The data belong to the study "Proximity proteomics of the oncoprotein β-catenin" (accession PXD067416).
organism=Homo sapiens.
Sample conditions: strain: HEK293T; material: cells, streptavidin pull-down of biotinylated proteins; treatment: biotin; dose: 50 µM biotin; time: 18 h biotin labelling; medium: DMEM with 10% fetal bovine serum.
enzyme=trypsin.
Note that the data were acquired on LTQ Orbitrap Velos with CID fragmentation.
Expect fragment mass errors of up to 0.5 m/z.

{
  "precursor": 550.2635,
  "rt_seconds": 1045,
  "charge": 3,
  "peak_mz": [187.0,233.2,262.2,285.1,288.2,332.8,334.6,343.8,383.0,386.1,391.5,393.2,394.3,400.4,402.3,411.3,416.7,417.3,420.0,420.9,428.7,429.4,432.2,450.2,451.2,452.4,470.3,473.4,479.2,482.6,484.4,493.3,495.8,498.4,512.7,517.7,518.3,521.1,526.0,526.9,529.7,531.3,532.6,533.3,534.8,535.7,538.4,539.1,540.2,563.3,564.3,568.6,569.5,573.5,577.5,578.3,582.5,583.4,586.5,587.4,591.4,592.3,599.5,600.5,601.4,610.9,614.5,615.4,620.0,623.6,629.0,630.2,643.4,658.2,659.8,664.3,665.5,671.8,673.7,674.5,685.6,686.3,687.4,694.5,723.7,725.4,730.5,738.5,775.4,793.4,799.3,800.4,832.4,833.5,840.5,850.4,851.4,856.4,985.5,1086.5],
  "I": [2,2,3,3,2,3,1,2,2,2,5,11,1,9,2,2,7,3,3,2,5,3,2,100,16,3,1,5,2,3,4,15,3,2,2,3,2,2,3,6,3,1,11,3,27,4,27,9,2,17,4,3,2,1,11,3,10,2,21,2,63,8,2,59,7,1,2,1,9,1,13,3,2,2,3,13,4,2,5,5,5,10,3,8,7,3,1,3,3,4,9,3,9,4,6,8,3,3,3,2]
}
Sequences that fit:
* FHSGEQLGETLGMSR (very high, 99%)
Mods: none
Molecular formula: C69H109N21O24S
Precursor mass error: +0.7 ppm
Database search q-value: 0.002
Species: Escherichia coli
Precursor neutral mass: 1647.769 Da
Peak annotations:
262.2  y2
285.1  b2
393.2  y3
394.3  y3 M+1
400.4  b7++
450.2  y4
451.2  y4 M+1
493.3  b9++
534.8  b10-H2O++
563.3  y5
564.3  y5 M+1
591.4  b11-H2O++
600.5  b11++
620.0  b12-H2O++
629.0  b12++
664.3  y6
665.5  y6 M+1
686.3  b6
687.4  b6 M+1
694.5  b13++
775.4  y7-H2O
793.4  y7
799.3  b7
800.4  b7 M+1
832.4  y8-H2O
833.5  y8-H2O M+1
850.4  y8
851.4  y8 M+1
856.4  b8
985.5  b9
1086.5  b10